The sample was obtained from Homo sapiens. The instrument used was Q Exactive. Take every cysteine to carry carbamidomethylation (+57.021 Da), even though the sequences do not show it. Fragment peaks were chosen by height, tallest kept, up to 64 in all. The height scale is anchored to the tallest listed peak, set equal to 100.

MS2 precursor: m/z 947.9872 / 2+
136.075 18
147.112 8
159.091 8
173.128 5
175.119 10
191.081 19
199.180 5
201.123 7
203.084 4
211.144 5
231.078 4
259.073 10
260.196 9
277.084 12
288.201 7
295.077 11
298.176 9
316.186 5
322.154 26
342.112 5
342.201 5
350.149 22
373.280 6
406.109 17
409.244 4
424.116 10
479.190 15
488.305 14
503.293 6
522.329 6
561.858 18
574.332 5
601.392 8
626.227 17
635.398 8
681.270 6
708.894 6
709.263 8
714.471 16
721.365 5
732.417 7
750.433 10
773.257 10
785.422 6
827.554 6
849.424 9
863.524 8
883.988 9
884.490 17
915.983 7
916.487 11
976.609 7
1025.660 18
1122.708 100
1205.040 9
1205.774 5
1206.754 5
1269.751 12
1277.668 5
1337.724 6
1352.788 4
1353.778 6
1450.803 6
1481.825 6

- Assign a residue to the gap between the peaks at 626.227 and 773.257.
  The gap amounts to 147.030; the matching residue is methionine (M) with oxidation at residue mass 147.035.

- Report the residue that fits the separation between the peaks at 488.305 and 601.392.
  Observed difference: 113.087. Matching residue: leucine or isoleucine (L/I). Residue mass: 113.084.

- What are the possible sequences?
  YWEM(ox)M(ox)PPTILIDLLK 99%

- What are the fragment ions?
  {"y1": 147.112, "y2": 260.196, "y3": 373.280, "y4": 488.305, "y5": 601.392, "y6": 714.471, "y7": 827.554, "y9": 1025.660, "y10": 1122.708, "y10++": 561.858, "y11": 1269.751, "y12++": 708.894, "b2": 350.149, "b3": 479.190, "b4": 626.227, "b5": 773.257, "y12-CH4SO": 1352.788, "y13-CH4SO": 1481.825, "b5-CH4SO": 709.263, "a2": 322.154, "prec-CH4SO++": 915.983, "internal EM(ox)-H2O": 259.073, "internal EM(ox)": 277.084, "internal M(ox)M(ox)": 295.077, "internal LID": 342.201, "internal EM(ox)M(ox)-H2O": 406.109, "internal PPTI": 409.244, "internal EM(ox)M(ox)": 424.116, "internal PPTIL": 522.329, "immonium Y": 136.075, "immonium W": 159.091, "prec-CH4SO++ isotope": 916.487, "y12-CH4SO isotope": 1353.778}